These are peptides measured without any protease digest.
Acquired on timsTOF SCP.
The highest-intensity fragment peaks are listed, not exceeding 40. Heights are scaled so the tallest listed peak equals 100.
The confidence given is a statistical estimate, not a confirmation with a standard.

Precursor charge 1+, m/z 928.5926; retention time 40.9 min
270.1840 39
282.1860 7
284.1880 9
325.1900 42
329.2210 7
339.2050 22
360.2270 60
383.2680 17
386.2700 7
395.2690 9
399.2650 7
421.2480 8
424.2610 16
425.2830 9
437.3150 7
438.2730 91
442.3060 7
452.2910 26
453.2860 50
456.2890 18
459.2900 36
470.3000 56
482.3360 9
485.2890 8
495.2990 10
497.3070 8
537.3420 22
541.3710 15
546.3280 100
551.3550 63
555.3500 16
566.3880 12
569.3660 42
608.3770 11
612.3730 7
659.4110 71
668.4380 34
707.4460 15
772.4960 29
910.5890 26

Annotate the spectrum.
360.2270  y4
459.2900  y5
546.3280  y6
659.4110  y7
772.4960  y8
270.1840  b3
383.2680  b4
470.3000  b5
569.3660  b6
668.4380  b7
452.2910  b5-18
551.3550  b6-18
707.4460  b8-18
442.3060  a5
541.3710  a6
399.2650  internal LSVV

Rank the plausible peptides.
GVLLSVVGGK
Chance of being right: 99%